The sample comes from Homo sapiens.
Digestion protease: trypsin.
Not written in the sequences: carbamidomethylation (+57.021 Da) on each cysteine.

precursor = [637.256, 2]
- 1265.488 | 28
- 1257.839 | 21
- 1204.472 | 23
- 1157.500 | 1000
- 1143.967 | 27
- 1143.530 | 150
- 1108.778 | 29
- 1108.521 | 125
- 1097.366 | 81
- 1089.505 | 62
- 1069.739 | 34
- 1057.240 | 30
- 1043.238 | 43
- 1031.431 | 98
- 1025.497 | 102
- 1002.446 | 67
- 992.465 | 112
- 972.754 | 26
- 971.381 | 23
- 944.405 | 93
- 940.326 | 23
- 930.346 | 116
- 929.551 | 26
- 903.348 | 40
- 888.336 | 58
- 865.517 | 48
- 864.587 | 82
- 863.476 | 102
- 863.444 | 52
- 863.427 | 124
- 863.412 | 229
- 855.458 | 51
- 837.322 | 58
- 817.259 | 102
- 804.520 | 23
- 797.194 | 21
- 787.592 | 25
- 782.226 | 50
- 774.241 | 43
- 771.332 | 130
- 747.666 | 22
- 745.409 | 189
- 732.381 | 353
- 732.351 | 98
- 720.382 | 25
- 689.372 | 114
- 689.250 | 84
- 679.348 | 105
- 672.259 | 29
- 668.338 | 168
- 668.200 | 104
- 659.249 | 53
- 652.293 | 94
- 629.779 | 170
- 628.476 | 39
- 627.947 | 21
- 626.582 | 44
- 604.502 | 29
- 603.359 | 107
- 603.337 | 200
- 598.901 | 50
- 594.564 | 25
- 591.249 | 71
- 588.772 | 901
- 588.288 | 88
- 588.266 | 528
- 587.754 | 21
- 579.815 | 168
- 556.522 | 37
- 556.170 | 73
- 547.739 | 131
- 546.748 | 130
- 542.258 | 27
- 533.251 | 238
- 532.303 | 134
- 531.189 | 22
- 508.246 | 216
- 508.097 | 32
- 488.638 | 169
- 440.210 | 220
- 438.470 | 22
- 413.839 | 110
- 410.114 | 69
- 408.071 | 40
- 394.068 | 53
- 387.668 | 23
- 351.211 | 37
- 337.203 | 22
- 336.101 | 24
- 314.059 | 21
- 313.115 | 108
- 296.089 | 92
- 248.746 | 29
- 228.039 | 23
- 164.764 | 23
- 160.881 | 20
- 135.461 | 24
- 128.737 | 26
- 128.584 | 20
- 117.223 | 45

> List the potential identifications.
S(ph)NEMEEDLVK
Match confidence: high

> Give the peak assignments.
313.12 (b3-H3PO4) | 394.07 (b3-NH3) | 588.27 (p-H3PO4++) | 603.34 (y5) | 732.38 (y6) | 817.26 (b7-H3PO4) | 863.41 (y7) | 930.35 (b8-H3PO4) | 992.47 (y8)

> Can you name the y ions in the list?
y5, y6, y7 and y8.

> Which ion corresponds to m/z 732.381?
Ion: y6. m/z: 732.381. Corresponds to the last 6 residues (EEDLVK), charge 1+.

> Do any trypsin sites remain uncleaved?
None.

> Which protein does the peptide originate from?
Kinesin-like protein KIF20B (KIF20B, Q96Q89), residues 1658 to 1667.